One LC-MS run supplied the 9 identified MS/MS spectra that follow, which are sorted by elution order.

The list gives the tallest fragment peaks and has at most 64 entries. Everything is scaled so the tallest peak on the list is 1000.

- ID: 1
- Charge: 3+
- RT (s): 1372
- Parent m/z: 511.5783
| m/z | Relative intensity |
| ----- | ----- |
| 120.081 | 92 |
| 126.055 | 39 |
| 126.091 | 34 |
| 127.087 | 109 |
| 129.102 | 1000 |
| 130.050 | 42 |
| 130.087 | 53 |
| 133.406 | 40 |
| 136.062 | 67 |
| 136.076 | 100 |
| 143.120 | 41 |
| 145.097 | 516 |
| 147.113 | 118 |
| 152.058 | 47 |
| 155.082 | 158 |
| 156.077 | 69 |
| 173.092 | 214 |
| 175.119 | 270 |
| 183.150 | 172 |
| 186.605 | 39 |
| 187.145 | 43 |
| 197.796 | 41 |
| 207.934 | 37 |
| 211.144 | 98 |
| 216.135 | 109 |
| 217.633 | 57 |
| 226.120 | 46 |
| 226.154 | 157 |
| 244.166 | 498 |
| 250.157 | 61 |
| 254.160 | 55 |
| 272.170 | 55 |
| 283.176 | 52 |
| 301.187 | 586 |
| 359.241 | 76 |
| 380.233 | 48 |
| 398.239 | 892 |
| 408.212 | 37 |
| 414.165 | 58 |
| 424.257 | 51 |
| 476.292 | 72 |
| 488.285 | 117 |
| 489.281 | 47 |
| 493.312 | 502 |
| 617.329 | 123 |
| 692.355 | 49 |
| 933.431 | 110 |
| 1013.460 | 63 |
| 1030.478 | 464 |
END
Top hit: TADSKPSNDEELAR 0.99
Peak identities:
a2	145.097
b2-H2O	155.082
b2	173.092
y1	175.119
y3	359.241
internal-PSND	414.165
y4	488.285
y5	617.329
y8	933.431
y9-NH3	1013.460
y9	1030.478

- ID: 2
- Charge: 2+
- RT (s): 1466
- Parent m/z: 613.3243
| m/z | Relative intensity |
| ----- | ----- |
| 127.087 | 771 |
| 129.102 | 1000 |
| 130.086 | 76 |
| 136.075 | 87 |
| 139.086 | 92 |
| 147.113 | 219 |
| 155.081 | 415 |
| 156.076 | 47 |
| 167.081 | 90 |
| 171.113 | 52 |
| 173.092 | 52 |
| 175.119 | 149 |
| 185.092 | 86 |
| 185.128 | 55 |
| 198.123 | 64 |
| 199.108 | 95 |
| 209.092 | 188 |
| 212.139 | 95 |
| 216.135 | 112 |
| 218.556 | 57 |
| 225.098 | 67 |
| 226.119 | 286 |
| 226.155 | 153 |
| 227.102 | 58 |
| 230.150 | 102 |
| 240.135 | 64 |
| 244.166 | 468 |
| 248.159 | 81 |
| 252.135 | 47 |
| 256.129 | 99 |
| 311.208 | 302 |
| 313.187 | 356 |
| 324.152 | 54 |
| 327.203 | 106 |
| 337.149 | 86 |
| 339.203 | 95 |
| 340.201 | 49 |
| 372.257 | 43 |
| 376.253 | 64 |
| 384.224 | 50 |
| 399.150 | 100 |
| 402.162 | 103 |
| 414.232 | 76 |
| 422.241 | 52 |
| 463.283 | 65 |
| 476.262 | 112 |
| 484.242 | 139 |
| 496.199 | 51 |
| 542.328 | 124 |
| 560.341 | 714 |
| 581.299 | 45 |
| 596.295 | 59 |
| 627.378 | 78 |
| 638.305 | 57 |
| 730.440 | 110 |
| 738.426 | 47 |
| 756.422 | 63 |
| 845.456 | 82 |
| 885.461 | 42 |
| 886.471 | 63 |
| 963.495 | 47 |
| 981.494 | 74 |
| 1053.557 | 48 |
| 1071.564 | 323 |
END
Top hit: GPPEDGIPSKTK 0.99
Peak identities:
a2	127.087
y1-H2O	129.102
y1-NH3	130.086
y1	147.113
b2	155.081
y2-H2O	230.150
y2	248.159
b3	252.135
internal-PSK	313.187
internal-PPE	324.152
y3	376.253
internal-PEDG	399.150
y8-H2O 2+	414.232
y4	463.283
b5	496.199
y5-H2O	542.328
y5	560.341
y7	730.440
y8	845.456
y10-H2O	1053.557
y10	1071.564

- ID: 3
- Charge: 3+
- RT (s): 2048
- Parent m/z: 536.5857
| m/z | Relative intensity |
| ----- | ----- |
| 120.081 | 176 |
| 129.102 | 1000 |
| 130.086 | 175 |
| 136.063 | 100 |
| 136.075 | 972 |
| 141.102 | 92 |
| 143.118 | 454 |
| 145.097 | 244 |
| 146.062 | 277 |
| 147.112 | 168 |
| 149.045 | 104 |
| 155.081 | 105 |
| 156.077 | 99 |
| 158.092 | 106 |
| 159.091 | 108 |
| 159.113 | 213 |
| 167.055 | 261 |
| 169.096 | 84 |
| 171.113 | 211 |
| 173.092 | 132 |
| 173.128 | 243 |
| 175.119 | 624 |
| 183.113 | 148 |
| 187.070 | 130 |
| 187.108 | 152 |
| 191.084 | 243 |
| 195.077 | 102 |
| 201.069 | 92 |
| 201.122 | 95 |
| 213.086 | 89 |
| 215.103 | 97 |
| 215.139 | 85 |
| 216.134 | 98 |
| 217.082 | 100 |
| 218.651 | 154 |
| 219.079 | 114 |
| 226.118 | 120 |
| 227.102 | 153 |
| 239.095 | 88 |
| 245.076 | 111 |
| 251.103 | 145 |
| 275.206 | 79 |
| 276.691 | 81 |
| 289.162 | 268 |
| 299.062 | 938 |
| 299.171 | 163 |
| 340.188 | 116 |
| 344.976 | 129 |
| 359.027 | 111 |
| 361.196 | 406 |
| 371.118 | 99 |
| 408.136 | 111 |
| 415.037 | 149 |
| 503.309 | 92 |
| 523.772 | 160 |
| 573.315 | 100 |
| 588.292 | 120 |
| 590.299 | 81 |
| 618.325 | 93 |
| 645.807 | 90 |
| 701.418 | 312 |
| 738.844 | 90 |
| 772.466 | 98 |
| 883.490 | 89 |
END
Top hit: MSVDEGSLGNDATRR 0.90
Peak identities:
y1-NH3	158.092
y1	175.119
a2	191.084
b2-H2O	201.069
b2	219.079
y4	503.309
y10 2+	523.772
y11 2+	588.292
y5	618.325
y12 2+	645.807
y14 2+	738.844

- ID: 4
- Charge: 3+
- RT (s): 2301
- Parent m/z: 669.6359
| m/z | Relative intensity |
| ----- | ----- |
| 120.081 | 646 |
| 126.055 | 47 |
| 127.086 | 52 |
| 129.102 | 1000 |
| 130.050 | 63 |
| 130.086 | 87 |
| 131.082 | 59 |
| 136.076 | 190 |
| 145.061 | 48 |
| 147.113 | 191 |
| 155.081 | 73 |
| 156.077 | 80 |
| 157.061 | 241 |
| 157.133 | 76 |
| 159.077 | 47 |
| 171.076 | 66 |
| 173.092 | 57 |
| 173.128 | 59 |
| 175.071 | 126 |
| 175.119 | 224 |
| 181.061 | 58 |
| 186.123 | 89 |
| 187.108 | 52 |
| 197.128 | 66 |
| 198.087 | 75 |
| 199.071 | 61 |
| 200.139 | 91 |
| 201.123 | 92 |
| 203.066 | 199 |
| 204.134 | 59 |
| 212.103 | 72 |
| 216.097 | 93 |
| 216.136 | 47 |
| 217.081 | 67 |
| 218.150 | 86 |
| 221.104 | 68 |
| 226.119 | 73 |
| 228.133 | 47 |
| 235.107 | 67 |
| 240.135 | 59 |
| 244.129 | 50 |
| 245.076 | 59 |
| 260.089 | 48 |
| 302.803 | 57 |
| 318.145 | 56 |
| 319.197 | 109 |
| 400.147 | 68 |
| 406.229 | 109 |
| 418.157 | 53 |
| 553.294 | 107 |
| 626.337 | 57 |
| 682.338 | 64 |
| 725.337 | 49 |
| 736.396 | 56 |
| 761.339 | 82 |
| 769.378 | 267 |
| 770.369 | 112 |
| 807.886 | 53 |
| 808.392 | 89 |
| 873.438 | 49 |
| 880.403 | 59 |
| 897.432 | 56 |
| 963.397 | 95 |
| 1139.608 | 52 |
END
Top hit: SDGSAKSQSDFQSEFSTAK 0.99
Peak identities:
F immonium	120.081
y1-H2O	129.102
y1-NH3	130.086
y1	147.113
a2	175.071
internal-GSA-H2O	198.087
y2-H2O	200.139
y2-NH3	201.123
b2	203.066
internal-GSA	216.097
y2	218.150
b3	260.089
y3	319.197
b5-H2O	400.147
y4	406.229
b5	418.157
y5	553.294
y6	682.338
b8	761.339
y7	769.378
y8-NH3	880.403
y8	897.432
b10	963.397

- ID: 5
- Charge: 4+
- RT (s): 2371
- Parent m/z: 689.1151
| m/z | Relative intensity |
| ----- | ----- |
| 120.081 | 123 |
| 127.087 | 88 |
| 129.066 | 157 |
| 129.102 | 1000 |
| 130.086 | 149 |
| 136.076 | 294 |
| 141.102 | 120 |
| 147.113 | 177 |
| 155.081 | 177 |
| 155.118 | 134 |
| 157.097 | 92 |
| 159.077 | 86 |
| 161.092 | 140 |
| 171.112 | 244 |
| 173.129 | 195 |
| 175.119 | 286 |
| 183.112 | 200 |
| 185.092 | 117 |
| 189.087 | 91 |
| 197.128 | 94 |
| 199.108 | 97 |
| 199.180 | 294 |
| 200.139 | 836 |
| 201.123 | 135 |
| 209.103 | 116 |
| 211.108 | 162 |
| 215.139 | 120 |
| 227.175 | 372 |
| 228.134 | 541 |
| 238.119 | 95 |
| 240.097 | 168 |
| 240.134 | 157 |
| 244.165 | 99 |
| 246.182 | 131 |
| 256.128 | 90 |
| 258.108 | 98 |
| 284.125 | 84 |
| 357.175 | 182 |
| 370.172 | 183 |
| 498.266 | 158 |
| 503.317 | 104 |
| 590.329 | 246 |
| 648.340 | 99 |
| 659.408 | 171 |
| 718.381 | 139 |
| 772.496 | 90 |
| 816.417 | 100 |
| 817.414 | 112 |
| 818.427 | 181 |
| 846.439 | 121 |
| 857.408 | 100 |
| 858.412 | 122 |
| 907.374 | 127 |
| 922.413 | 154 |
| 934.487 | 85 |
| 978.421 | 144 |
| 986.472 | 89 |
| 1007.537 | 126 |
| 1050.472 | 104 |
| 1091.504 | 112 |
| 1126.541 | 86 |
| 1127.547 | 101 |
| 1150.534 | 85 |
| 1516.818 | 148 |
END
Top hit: NLEQGPTPSGQKPGETTTGTLGVKEVK 0.90
Peak identities:
y1-H2O	129.102
y1-NH3	130.086
y1	147.113
a2	200.139
b2-NH3	211.108
b2	228.134
internal-GPT-H2O	238.119
y2	246.182
internal-GPT	256.128
internal-PGE	284.125
b3	357.175
internal-PSGQ	370.172
internal-PSGQK	498.266
y4	503.317
y6	659.408
y7	772.496
y20 2+	1007.537
b11-H2O	1091.504
y15	1516.818

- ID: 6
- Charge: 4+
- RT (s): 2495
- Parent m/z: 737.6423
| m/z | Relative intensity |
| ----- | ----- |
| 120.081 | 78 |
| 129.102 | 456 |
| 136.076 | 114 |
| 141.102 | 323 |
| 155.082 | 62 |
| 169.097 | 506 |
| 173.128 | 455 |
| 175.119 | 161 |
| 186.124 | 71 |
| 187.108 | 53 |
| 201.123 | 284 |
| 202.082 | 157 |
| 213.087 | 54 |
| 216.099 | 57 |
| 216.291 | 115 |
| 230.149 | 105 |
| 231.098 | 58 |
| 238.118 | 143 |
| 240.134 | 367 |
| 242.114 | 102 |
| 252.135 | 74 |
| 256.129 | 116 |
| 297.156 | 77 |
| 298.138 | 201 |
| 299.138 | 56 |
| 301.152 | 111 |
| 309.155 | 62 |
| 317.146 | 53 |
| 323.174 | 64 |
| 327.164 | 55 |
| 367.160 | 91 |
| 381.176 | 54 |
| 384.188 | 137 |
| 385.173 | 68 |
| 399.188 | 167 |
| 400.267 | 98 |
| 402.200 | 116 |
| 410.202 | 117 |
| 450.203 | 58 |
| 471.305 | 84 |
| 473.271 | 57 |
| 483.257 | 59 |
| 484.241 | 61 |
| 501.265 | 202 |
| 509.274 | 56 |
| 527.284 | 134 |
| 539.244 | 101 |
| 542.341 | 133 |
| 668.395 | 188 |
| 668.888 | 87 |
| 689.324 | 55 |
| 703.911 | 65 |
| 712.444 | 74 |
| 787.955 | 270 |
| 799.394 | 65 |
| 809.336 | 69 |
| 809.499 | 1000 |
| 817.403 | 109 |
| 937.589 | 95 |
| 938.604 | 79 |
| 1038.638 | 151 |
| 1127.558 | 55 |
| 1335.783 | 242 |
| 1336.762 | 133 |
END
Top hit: SLSNVTSQPASATEPAAPAETKPAVAAPKR 0.99
Peak identities:
internal-PA-CO	141.102
internal-PA	169.097
a2	173.128
y1	175.119
b2	201.123
internal-SN	202.082
internal-TE-H2O	213.087
internal-SQ	216.099
internal-TK	230.149
internal-TE	231.098
internal-PAS-H2O	238.118
internal-PAA	240.134
internal-PAS	256.129
internal-QPA	297.156
internal-EPA	298.138
internal-TSQ-H2O	299.138
internal-SNV	301.152
internal-TSQ	317.146
b4-H2O	384.188
b4-NH3	385.173
internal-ATEP	399.188
y3	400.267
b4	402.200
y4	471.305
a5	473.271
b5-H2O	483.257
b5-NH3	484.241
b5	501.265
internal-PAETK	527.284
y5	542.341
y13 2+	668.395
y14 2+	703.911
y7	712.444
y16 2+	787.955
b8-H2O	799.394
y8	809.499
b8	817.403
y9	937.589
y10	1038.638
y13	1335.783

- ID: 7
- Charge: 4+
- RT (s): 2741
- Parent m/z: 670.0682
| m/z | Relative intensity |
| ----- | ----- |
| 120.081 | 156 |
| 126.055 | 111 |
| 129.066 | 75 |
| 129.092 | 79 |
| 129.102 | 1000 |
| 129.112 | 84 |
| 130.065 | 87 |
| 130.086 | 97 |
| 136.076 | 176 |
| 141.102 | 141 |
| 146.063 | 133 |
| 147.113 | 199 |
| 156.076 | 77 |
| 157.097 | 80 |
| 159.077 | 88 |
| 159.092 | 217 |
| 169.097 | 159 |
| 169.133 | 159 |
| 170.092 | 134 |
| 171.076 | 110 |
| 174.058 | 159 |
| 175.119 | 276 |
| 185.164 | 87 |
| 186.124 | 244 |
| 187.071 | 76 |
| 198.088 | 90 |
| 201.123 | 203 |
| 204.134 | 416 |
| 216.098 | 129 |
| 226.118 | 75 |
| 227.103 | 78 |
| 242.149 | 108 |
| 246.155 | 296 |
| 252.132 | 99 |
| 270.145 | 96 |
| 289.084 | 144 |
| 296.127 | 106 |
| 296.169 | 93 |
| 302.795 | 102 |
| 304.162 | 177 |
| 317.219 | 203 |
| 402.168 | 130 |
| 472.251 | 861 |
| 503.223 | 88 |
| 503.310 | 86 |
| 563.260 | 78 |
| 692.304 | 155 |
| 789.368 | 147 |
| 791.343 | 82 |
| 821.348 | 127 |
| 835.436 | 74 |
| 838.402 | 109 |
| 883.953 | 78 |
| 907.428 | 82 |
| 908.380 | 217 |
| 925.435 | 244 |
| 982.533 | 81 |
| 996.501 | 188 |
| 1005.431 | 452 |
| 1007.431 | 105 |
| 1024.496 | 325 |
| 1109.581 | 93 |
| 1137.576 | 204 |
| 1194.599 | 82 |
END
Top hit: QSPATASSSKKWDQGLPSEEEQMR 0.90
Peak identities:
R immonium	129.112
W immonium	159.092
y1	175.119
b2-H2O	198.088
b2	216.098
b3-NH3	296.127
y6-H2O 2+	402.168
y8 2+	503.223
y4	563.260
y5	692.304
y6	821.348
y7	908.380
y8	1005.431

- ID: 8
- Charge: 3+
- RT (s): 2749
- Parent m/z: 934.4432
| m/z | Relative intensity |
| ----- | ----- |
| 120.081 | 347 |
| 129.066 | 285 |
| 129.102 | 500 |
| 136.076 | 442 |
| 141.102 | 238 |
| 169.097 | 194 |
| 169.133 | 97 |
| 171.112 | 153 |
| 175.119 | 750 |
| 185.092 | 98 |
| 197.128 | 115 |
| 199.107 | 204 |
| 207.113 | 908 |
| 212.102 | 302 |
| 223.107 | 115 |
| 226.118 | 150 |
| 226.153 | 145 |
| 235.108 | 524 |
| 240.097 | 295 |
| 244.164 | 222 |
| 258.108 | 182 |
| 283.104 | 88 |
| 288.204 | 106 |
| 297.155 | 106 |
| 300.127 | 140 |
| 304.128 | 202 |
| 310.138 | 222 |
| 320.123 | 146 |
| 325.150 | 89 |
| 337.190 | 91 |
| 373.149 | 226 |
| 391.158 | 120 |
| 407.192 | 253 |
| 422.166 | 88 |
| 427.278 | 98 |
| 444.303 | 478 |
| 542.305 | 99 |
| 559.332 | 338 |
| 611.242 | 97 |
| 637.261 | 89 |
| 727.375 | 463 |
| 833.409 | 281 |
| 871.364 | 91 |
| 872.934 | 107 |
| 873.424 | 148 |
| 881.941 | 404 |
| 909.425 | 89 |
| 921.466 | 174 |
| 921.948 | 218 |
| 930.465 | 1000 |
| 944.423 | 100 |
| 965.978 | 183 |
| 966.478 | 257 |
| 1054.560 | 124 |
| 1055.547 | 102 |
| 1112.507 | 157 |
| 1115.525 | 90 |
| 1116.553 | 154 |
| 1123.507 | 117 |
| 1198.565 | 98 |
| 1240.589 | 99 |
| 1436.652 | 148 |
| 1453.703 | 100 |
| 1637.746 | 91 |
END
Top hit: SFSSYGNQAPPPDYASSKVGSDDLRR 0.90
Peak identities:
F immonium	120.081
Y immonium	136.076
internal-AP-CO	141.102
internal-AP	169.097
y1	175.119
a2	207.113
b2	235.108
internal-QAP	297.155
b3-H2O	304.128
internal-PPD	310.138
b4-H2O	391.158
internal-PPPD	407.192
internal-SYGN	422.166
y3-NH3	427.278
y3	444.303
y4-NH3	542.305
y4	559.332
b6-H2O	611.242
y13 2+	727.375
y15 2+	833.409
b8	871.364
y16-H2O 2+	872.934
y16-NH3 2+	873.424
y16 2+	881.941
y17-H2O 2+	921.466
y17-NH3 2+	921.948
y17 2+	930.465
y18 2+	965.978
y18 2+ isotope	966.478
y21 2+	1115.525
y23 2+	1240.589

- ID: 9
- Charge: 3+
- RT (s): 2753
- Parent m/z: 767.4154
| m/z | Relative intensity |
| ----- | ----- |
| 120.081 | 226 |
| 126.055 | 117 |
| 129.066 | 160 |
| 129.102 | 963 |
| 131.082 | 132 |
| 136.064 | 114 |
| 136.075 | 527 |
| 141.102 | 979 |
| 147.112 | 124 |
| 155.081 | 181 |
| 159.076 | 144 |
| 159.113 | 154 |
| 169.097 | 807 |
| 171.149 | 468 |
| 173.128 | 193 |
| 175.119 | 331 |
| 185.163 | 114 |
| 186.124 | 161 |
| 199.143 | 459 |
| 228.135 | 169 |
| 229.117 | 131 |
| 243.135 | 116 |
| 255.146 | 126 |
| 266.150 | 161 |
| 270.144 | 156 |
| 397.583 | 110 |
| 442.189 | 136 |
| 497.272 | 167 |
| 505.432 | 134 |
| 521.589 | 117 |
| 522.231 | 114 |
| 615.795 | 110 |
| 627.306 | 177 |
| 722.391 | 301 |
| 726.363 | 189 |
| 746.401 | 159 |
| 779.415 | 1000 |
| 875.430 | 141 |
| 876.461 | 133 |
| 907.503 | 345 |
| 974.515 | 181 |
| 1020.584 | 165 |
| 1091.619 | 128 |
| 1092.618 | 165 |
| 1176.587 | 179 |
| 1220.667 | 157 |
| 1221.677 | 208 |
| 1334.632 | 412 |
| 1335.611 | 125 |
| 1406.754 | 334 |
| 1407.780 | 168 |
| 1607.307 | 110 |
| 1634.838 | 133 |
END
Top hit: APPATTQQVSVEALKGPQGPAPR 0.90
Peak identities:
a2	141.102
b2	169.097
y1	175.119
y2-NH3	255.146
b3	266.150
internal-PAT	270.144
y5	497.272
internal-PATTQQ	627.306
y7	722.391
y8	779.415
b9-H2O	876.461
y9	907.503
y10	1020.584
y11	1091.619
y11 isotope	1092.618
y12	1220.667
y12 isotope	1221.677
y14	1406.754

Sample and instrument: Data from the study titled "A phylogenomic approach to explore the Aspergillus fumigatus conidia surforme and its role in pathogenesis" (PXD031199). The sample: material: conidial surface peptides (trypsin shaving); medium: potato dextrose agar. Cleavage enzyme: trypsin. Instrument for these spectra: Q Exactive HF.